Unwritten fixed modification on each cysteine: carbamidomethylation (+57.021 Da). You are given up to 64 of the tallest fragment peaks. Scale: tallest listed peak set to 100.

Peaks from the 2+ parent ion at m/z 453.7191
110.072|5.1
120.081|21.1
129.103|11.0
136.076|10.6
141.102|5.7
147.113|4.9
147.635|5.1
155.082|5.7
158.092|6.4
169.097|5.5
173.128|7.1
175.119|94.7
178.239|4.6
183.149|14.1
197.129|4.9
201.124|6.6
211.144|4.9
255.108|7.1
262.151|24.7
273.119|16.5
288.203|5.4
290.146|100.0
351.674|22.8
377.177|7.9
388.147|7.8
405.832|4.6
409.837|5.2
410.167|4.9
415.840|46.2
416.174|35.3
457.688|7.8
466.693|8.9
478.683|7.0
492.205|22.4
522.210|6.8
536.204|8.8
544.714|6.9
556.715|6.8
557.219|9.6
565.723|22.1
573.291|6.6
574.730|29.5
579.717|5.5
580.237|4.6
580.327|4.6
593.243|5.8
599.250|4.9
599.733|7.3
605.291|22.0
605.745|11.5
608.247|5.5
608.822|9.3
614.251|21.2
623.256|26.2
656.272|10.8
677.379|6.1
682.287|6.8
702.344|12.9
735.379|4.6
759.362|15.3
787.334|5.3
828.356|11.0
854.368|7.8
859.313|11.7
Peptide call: FGPLDDSR
Confidence: very strong, 99%
Next best: none found
Formula: C39H59N11O14; Calculated mass: 905.4243 Da; Error: -0.7 ppm; Intensity explained: 29%; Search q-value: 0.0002; Precursor neutral mass: 905.424 Da; Order not fixed by the main ion series: none
Peak identities: 120.08 [F immonium] | 158.09 [y1-NH3] | 175.12 [y1] | 262.15 [y2] | 351.67 [y6++] | 377.18 [y3] | 492.21 [y4] | 605.29 [y5] | 702.34 [y6] | 759.36 [y7]

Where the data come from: The biological material was derived from Moorella thermoacetica ATCC 39073. Sample details: strain: ATCC 39073. Enzyme used for proteolysis: trypsin. The instrument in this experiment was Orbitrap Fusion Lumos; ions were fragmented by HCD.